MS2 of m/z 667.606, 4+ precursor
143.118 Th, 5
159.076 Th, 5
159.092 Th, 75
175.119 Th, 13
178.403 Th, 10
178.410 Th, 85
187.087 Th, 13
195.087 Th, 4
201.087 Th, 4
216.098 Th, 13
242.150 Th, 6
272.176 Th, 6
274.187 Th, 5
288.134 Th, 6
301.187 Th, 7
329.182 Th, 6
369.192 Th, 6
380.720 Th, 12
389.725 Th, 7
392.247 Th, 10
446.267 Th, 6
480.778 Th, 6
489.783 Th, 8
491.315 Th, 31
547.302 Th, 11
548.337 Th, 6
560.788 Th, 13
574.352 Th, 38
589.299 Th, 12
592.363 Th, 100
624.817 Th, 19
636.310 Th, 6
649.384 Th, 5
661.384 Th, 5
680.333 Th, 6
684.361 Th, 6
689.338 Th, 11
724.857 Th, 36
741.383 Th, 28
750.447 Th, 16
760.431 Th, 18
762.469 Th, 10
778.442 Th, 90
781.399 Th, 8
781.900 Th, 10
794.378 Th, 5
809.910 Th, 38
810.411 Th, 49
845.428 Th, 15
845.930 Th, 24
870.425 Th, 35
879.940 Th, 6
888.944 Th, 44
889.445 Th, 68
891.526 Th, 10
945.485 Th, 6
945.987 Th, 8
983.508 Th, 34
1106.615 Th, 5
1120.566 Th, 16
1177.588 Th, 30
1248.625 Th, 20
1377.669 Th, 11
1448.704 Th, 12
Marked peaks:
175.119: y1 +R
274.187: y2 +V
547.302: y4 +C[+57.0215]L
684.361: y5 +H
741.383: y6 +G
870.425: y7 +E
983.508: y8 +L
1120.566: y9 +H
560.788: y9^2
1177.588: y10 +G
589.299: y10^2
1248.625: y11 +A
624.817: y11^2
1377.669: y12 +E
689.338: y12^2
1448.704: y13 +A
724.857: y13^2
781.399: y14^2 +L
809.910: y15^2 +G
845.428: y16^2 +A
888.944: y17^2 +S
945.485: y18^2 +I
392.247: b1 +[+304.2071]-S
491.315: b2 +V
592.363: b3 +T
778.442: b4 +W
891.526: b5 +I
1106.615: b8 +SAG
680.333: y12-18^2
879.940: y17-18^2
574.352: b3-18
760.431: b4-18
750.447: a4
159.076: int SA
195.087: int GH
201.087: int AE
216.098: int SAG
242.150: int AGL
288.134: int TW
329.182: int ISAG
159.092: imm. W
781.900: y14^2+i
810.411: y15^2+i
845.930: y16^2+i
889.445: y17^2+i
945.987: y18^2+i
Possible sequences:
  [+304.2071]-SVTWISAGLAEAGHLEGHC[+57.0215]LVR 99%
Chemical formula: C111[13C]7H188N32[15N]2O34S
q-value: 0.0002
Protein: F-box only protein 22 (FBXO22, Q8NEZ5)
Protein positions: 65-86

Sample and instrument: The analysed material came from Homo sapiens. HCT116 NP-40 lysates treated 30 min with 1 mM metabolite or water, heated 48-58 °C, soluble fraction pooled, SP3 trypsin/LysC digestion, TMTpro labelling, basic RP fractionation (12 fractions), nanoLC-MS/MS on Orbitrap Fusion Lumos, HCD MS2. Experimental condition: strain: HCT116; material: cell lysate; extract: soluble fraction after 48-58 °C heat gradient; multiplexed treatments: water control, O-acetyl-ADP-ribose, ADP-ribose, nicotinamide, NAD, AMP (1 mM each). Proteins were cut into peptides with trypsin. Instrument: Orbitrap Fusion Lumos; fragmentation: HCD.